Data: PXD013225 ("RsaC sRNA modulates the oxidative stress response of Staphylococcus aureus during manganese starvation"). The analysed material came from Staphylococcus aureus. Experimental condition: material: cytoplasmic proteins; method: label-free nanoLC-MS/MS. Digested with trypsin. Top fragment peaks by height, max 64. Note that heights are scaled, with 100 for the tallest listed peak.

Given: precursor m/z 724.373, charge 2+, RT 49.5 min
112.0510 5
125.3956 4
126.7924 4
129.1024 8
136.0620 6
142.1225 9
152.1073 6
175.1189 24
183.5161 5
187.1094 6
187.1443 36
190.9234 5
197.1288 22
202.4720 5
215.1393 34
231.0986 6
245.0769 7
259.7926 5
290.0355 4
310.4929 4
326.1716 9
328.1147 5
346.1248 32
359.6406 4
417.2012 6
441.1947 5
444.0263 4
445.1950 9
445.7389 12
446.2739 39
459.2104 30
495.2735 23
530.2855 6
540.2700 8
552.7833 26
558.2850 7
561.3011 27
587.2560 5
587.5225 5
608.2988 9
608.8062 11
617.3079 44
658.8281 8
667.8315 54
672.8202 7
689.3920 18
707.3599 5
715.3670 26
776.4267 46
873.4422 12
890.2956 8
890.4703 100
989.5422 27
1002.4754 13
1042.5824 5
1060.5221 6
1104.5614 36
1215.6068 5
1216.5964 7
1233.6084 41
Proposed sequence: LTEDVNSKDTAVR - tentative; alternatively ITEDVNSKDTAVR - tentative
Leucine and isoleucine cannot be told apart here.
Explained peaks (top candidate):
y8: 890.4703
y12 2+: 667.8315
y7: 776.4267
y11 2+: 617.3079
y11: 1233.6084
y4: 446.2739
a2: 187.1443
y10: 1104.5614
b2: 215.1393
internal-TED: 346.1248
b4: 459.2104
y9: 989.5422
y5: 561.3011
precursor-H2O 2+: 715.3670
y10 2+: 552.7833
y1: 175.1189
y9 2+: 495.2735
b2-H2O: 197.1288
y6: 689.3920
b9: 1002.4754
y8-NH3: 873.4422
y8 2+: 445.7389
y11-H2O 2+ M+1: 608.8062
b3-H2O: 326.1716
y11-H2O 2+: 608.2988
internal-TEDV: 445.1950
b5-H2O: 540.2700
y12-H2O 2+: 658.8281
internal-ED: 245.0769
internal-TE: 231.0986
y11-H2O: 1215.6068
internal-TED-H2O: 328.1147
b4-H2O: 441.1947